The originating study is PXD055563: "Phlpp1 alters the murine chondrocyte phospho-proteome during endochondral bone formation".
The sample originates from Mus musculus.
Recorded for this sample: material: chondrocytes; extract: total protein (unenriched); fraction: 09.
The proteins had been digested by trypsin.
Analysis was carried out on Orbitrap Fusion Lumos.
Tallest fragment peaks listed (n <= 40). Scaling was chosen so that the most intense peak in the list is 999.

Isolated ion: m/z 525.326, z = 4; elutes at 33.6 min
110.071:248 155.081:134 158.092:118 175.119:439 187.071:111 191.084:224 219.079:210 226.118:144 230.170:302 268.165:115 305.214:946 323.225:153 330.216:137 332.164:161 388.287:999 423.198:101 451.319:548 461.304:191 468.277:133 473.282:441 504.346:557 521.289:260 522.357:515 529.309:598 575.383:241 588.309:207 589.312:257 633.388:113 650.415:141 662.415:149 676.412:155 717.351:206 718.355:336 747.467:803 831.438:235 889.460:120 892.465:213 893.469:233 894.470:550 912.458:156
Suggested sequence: K[TMTpro]AASGEAK[TMTpro]PQAK[TMTpro] (favoured); [TMTpro]-KAASGEAK[TMTpro]PQAK[TMTpro] (outside chance)
Positional isomers that this scan does not fully resolve.
From protein: Histone H1.2 (H1-2, P15864)
Organism: Mus musculus
Precursor neutral mass: 2097.275 Da
Fragment matches for the first candidate:
y1 451.319
y2 522.357
y3 650.415
y4 747.467
b2 504.346
b3 575.383
b4 662.415
b8++ 676.412
y3-NH3 633.388
whole tag 305.214